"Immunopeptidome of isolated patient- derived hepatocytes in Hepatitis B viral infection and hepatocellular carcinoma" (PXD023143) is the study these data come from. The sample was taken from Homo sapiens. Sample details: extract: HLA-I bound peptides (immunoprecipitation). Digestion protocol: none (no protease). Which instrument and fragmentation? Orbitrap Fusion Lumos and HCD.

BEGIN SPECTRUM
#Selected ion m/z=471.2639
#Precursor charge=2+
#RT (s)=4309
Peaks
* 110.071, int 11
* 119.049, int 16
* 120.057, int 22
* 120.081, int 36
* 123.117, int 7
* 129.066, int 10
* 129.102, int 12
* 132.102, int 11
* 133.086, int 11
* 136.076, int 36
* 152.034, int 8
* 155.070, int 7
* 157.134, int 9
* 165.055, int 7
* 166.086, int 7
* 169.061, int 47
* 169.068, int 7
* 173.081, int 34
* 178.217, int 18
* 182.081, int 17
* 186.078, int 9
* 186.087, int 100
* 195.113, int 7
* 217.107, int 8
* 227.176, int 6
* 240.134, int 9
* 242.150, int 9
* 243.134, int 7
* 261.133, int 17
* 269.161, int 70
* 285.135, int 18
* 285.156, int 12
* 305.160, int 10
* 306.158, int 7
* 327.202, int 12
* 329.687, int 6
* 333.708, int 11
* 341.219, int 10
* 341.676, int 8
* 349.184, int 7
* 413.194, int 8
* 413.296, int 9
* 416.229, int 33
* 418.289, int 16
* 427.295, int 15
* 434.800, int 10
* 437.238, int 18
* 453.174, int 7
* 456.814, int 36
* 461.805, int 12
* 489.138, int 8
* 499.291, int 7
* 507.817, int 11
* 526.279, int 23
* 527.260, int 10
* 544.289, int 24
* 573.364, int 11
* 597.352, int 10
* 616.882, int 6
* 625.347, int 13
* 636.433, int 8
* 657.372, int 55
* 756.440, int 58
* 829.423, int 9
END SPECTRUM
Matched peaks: y_1 +L at 132.102, y_2 +H at 269.161, y_3 +F at 416.229, y_4 +Q at 544.289, y_5 +L at 657.372, y_6 +V at 756.440, b_2 +GQ at 186.087, b_3 +V at 285.156, y_4-H2O at 526.279, y_4-NH3 at 527.260, b_2-NH3 at 169.061, int(LQ) at 242.150, int(FH) at 285.135, int(QVL) at 341.219, int(QFH) at 413.194, Imm-H at 110.071, Imm-F at 120.081
Assignment: GQVLQFHL, 99%
Formula: C44H68N12O11
Explained intensity: 49%
Bond coverage: 6 of 7
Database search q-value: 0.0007
Source protein: Lysine-specific histone demethylase 2 (KDM1B, Q8NB78)
Taxon: Homo sapiens
Precursor neutral mass: 940.513 Da